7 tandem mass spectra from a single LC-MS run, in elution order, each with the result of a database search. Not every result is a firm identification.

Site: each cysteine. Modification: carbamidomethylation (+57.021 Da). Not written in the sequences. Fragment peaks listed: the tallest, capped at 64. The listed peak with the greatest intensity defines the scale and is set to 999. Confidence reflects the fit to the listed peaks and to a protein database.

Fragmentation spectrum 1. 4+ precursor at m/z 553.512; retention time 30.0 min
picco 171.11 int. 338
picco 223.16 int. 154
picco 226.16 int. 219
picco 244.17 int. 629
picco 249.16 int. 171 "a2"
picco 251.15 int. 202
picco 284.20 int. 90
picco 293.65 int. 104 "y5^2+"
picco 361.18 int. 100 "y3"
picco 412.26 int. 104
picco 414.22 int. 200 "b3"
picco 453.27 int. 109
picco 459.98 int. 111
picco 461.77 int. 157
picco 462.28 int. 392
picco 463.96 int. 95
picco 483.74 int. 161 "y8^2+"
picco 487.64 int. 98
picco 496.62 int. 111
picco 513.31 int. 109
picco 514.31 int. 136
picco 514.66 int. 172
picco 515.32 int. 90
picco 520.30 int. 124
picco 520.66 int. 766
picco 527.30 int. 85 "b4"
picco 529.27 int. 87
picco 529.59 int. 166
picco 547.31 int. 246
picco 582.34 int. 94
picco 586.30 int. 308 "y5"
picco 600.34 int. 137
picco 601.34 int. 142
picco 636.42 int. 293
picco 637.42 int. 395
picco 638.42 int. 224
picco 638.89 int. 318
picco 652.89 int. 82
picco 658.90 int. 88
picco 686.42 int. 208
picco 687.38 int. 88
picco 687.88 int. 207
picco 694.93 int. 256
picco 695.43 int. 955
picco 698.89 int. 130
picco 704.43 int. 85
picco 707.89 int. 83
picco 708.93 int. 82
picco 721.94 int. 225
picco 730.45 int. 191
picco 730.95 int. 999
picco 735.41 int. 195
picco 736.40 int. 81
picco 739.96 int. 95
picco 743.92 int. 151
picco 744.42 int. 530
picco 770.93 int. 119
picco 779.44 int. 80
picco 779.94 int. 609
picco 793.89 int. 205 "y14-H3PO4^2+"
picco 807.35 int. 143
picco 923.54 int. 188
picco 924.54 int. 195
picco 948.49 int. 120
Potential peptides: {"YIHLPEES[+79.9663]PVHKDPQGER": "90%"}
Mods: phosphorylation on S8
Bond coverage: 5 of 17
Precursor neutral mass: 2210.019 Da

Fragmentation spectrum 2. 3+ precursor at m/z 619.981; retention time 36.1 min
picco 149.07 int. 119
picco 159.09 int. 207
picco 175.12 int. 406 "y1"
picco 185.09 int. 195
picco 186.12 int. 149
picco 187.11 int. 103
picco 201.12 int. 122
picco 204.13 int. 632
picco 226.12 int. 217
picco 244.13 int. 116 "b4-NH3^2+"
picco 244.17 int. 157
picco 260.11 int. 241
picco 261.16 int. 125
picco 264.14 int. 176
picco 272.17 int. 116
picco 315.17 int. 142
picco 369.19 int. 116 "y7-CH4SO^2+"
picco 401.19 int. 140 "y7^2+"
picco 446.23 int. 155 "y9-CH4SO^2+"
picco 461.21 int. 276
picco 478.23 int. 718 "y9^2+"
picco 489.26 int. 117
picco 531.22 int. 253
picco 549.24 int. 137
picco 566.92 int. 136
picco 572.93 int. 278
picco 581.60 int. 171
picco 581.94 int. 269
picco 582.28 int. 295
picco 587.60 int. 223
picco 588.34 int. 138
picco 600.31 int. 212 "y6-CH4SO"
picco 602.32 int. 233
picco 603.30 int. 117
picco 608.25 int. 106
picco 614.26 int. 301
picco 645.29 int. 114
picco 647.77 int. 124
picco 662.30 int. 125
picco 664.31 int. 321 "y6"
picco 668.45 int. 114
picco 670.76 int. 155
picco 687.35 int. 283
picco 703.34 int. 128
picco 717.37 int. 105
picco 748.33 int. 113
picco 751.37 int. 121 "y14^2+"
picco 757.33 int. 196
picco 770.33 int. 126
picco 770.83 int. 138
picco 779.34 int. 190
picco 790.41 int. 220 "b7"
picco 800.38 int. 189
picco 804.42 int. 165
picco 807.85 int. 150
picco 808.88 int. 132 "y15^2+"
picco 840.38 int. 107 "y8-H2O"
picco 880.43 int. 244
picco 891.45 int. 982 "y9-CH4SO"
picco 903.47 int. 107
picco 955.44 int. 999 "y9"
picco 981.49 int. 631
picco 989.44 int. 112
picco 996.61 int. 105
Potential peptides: {"IKDFANTIPGHGGIM[+15.9949]DR": "90%"}
Mods: oxidation on M15
Bond coverage: 7 of 16
Precursor neutral mass: 1856.921 Da

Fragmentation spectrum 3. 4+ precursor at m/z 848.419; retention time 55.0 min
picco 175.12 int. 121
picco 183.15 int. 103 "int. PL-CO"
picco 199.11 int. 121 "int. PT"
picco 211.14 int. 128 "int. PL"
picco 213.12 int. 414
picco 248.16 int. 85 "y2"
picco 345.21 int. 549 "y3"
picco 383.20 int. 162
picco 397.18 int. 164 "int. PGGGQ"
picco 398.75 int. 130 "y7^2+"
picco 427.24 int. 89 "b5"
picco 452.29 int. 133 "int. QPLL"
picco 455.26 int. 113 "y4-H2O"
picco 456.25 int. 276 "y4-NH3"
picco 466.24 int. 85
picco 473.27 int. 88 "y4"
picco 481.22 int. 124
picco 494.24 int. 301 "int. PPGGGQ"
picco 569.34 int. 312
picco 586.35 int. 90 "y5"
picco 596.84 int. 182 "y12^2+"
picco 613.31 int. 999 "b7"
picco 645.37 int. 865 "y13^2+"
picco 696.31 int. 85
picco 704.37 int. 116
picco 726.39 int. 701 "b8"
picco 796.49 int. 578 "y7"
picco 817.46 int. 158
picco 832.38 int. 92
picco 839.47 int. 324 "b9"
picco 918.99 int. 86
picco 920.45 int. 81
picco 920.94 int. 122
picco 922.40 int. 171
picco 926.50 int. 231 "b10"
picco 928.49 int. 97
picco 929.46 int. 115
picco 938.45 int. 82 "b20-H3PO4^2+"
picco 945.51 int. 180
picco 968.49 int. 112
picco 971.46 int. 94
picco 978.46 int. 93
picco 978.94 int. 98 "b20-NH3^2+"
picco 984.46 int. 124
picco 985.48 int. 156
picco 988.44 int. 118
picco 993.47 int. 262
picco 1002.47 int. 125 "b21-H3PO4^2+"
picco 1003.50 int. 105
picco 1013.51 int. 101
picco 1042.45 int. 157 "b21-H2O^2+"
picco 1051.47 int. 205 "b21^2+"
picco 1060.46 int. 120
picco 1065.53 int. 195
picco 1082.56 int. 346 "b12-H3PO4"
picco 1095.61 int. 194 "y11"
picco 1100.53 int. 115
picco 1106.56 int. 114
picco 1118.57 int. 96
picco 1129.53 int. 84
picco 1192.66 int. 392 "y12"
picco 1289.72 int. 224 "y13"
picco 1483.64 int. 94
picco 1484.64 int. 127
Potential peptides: {"RGAAAADLLSSS[+79.9663]PESQHGGTQPPGGGQPLLQPTK": "60%", "RGAAAADLLSS[+79.9663]SPESQHGGTQPPGGGQPLLQPTK": "20%", "RGAAAADLLSSSPES[+79.9663]QHGGTQPPGGGQPLLQPTK": "5%"}
Same sequence; the site is what is uncertain.
Precursor neutral mass: 3389.647 Da

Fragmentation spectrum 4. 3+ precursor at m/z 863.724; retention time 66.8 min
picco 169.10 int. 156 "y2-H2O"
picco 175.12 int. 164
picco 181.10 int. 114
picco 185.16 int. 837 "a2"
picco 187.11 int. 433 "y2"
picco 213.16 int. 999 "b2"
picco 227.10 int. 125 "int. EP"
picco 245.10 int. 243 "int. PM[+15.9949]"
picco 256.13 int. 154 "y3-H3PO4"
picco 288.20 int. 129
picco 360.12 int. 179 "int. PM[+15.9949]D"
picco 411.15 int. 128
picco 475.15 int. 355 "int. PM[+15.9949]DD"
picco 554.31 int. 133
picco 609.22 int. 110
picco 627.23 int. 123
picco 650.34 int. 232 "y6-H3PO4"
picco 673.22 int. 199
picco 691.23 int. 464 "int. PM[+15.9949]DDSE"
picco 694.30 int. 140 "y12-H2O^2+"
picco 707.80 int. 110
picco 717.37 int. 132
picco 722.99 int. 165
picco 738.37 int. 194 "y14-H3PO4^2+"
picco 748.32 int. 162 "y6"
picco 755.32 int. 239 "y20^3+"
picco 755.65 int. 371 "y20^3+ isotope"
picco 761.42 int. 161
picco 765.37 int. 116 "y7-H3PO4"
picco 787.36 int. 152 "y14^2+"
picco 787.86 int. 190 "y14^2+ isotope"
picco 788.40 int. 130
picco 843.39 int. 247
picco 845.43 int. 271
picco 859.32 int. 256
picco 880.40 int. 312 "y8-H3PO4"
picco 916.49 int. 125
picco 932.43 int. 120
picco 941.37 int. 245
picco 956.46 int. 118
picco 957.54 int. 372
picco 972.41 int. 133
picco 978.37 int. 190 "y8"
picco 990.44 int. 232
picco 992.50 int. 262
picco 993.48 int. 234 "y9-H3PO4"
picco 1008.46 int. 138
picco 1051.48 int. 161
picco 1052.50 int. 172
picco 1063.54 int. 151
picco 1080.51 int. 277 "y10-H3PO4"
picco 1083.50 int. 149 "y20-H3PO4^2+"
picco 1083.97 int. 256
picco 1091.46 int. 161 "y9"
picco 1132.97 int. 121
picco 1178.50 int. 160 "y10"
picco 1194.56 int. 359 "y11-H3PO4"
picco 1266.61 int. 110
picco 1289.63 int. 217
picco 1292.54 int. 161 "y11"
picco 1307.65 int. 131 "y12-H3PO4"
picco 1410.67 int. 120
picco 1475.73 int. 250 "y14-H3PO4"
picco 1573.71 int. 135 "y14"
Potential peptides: {"LVLPM[+15.9949]DDSEPALNSLDDTRHS[+79.9663]PA": "90%", "LVLPM[+15.9949]DDSEPALNSLDDT[+79.9663]RHSPA": "10%"}
Same sequence; the site is what is uncertain.
Mods: oxidation on M5 and phosphorylation on S21
Bond coverage: 9 of 22
Precursor neutral mass: 2588.150 Da

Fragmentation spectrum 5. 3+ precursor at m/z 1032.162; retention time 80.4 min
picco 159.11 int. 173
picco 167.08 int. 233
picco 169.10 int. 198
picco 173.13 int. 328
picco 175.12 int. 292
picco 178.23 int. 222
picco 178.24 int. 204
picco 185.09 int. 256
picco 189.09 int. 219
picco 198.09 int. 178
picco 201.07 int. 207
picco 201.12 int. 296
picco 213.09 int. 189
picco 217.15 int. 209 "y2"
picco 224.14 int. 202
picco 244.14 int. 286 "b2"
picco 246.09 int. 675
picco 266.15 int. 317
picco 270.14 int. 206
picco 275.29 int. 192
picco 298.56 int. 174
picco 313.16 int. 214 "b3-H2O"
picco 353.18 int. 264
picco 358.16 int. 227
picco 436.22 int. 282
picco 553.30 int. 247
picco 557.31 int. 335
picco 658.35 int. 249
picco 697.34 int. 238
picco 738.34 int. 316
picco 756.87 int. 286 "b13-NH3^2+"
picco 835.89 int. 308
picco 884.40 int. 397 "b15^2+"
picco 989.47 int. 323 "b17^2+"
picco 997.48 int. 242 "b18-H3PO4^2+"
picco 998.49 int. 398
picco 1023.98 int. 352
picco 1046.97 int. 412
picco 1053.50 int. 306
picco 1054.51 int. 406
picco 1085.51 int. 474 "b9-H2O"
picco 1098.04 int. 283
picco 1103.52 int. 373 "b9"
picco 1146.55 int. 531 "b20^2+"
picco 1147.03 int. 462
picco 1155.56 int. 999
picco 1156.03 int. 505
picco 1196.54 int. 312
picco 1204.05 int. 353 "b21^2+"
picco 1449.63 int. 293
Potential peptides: {"RSSKDTQYHPTDIT[+79.9663]GPLNLSDPSVSTVV": "30%", "RSSKDTQYHPT[+79.9663]DITGPLNLSDPSVSTVV": "25%", "RSS[+79.9663]KDTQYHPTDITGPLNLSDPSVSTVV": "10%", "RS[+79.9663]SKDTQYHPTDITGPLNLSDPSVSTVV": "10%"}
Same sequence; the site is what is uncertain.
Precursor neutral mass: 3093.464 Da

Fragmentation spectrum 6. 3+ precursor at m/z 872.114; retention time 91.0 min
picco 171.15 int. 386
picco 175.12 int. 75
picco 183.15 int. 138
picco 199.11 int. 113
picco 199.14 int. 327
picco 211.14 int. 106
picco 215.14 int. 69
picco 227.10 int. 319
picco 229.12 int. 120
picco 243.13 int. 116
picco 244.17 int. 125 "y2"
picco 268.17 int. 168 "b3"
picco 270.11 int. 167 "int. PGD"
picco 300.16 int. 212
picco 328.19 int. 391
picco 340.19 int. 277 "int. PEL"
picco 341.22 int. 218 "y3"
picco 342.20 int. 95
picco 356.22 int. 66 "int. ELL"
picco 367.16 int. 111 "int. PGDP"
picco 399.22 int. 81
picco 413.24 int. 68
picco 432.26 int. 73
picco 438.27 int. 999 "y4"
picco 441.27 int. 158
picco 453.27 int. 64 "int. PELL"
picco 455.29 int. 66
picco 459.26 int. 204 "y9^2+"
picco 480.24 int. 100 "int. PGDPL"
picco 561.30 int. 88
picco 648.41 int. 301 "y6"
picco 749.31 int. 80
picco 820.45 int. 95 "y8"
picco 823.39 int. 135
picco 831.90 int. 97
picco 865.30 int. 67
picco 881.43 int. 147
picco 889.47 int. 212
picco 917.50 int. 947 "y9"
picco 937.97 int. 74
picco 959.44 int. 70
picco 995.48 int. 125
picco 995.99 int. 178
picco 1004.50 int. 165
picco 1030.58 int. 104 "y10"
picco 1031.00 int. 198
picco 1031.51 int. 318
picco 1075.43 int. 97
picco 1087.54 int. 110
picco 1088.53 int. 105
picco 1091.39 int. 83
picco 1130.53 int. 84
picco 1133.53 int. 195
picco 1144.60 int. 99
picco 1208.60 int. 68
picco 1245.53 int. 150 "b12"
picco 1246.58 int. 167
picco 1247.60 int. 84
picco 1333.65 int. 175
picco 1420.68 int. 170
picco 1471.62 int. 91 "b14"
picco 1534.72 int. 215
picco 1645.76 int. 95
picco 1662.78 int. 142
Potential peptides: {"GIPLPTGDTS[+79.9663]PEPELLPGDPLPPPK": "70%", "GIPLPTGDT[+79.9663]SPEPELLPGDPLPPPK": "10%", "GIPLPT[+79.9663]GDTSPEPELLPGDPLPPPK": "5%"}
Same sequence; the site is what is uncertain.
Precursor neutral mass: 2613.320 Da

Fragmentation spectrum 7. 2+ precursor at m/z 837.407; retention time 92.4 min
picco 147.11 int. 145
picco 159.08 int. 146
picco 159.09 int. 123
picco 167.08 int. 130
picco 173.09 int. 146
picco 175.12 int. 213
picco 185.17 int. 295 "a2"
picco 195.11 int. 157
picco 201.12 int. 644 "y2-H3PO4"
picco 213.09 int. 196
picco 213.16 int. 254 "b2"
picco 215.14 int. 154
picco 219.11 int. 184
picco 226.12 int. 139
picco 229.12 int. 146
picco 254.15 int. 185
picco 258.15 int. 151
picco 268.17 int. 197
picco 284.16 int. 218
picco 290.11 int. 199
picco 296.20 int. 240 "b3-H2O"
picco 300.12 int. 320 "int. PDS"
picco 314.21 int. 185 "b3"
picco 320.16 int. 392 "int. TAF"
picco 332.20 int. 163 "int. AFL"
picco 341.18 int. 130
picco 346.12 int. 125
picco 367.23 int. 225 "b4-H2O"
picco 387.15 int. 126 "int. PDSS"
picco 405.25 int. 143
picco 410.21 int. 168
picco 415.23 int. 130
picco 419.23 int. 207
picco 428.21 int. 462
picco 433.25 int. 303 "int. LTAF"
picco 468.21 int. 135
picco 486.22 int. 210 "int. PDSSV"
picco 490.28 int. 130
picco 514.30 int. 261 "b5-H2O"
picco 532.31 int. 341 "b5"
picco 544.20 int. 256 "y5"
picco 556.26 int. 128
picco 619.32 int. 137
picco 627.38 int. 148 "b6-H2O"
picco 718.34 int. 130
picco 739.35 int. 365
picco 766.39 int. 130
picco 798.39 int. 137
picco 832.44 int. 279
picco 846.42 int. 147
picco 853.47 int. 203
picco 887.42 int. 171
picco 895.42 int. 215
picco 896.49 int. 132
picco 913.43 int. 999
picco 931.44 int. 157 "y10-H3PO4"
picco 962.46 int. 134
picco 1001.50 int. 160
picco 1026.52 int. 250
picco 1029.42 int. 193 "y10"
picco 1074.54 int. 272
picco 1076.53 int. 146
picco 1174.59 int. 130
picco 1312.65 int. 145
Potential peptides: {"VLTAFLPDSSVSGTS[+79.9663]L": "65%", "VLTAFLPDSSVS[+79.9663]GTSL": "10%", "VLTAFLPDSSVSGT[+79.9663]SL": "10%"}
Same sequence; the site is what is uncertain.
Precursor neutral mass: 1672.799 Da

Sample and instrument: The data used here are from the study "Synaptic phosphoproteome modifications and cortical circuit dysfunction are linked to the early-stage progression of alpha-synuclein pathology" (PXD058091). The origin of the sample is Mus musculus. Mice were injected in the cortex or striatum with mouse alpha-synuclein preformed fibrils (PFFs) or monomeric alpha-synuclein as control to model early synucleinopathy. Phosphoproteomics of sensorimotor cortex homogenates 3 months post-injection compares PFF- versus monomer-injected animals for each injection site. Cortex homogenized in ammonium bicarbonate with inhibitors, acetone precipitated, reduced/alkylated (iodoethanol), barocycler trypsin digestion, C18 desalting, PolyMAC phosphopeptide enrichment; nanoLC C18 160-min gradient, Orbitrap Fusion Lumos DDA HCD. The sample: strain: C57; material: sensorimotor cortex homogenate; treatment: alpha-synuclein preformed fibrils; time: 3 months post-injection; extract: phosphopeptide enrichment (PolyMAC). enzyme=trypsin. These are HCD spectra acquired on Orbitrap Fusion Lumos.